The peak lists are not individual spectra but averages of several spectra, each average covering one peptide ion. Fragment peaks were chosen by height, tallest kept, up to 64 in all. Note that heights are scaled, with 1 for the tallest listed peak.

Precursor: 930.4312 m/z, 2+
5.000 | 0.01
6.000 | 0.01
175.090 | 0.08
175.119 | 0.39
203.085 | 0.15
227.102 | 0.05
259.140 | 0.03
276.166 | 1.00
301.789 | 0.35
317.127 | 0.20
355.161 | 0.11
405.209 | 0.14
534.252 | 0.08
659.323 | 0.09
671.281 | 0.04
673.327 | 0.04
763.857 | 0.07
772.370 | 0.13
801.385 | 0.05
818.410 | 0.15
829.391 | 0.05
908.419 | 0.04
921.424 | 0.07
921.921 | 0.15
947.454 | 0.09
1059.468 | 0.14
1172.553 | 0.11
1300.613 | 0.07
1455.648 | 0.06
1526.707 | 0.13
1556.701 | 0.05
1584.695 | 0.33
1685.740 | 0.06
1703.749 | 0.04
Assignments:
175.119 → y1
276.166 → y2
405.209 → y3
534.252 → y4
818.410 → y6
947.454 → y7
659.323 → y10 2+
772.370 → y12 2+
829.391 → y13 2+
203.085 → b2
317.127 → b3
671.281 → b6
1455.648 → b12
1584.695 → b13
1685.740 → b14
259.140 → y2-NH3
673.327 → y5-NH3
801.385 → y6-NH3
1059.468 → y8-NH3
1172.553 → y9-NH3
1300.613 → y10-NH3
1526.707 → y12-NH3
763.857 → y12-NH3 2+
175.090 → a2
1556.701 → a13
921.424 → prec-H2O 2+
921.921 → prec-NH3 2+
227.102 → int(PE)
355.161 → int(PEQ)
Likeliest peptide: MANPEQLEEQREETR [very high]
Intensity explained: 90%; Protein match: Regulator of ribonuclease activity B (rraB, P0AF90); Position in protein: 1-15; Organism: Escherichia coli; Stretches of unproven order: M1-A2, P4-E5, L7-E8, Q10-R11

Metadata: The sample was obtained from Escherichia coli. Fragmentation was done with HCD.